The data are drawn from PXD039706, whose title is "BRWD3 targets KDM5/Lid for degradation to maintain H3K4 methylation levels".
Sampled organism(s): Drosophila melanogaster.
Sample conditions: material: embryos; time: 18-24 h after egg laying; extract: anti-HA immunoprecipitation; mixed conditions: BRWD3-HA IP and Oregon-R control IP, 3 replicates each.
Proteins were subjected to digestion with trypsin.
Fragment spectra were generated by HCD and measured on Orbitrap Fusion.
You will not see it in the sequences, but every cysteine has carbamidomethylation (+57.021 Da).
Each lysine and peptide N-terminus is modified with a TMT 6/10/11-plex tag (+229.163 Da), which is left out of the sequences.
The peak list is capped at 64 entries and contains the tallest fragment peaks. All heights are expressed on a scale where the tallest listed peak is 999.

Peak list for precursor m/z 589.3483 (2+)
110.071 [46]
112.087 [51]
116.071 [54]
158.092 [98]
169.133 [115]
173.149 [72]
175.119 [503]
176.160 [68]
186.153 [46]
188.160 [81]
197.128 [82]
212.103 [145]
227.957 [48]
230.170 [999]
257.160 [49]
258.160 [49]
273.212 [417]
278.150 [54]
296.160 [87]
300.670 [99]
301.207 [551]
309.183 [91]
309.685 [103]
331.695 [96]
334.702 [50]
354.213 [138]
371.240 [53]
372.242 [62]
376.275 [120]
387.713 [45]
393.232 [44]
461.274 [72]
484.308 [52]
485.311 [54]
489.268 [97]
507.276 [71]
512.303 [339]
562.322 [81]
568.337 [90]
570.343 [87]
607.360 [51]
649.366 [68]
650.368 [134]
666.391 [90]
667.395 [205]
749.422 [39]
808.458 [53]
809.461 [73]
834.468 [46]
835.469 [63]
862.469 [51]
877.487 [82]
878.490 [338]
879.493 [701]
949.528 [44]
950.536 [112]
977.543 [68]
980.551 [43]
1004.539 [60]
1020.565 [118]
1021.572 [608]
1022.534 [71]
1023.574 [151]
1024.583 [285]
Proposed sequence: APNPPTPVR (highly likely)
Elemental formula: C50[13C]4H89N14[15N]O14
Bonds covered: 4 of 8
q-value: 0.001
Order not fixed by the main ion series: P2-N3, P4-T6, P7-V8
Ion assignments: 230.170 -> intact tag, 301.207 -> b1+, 175.119 -> y1+, 273.212 -> a1+, 512.303 -> b3+, 354.213 -> y3-NH3+, 158.092 -> y1-NH3+, 666.391 -> y6+, 296.160 -> int PPT, 877.487 -> y8+, 649.366 -> y6-NH3+, 278.150 -> int PPT-H2O, 371.240 -> y3+, 484.308 -> a3+, 112.087 -> imm R-NH3, 257.160 -> y2-NH3+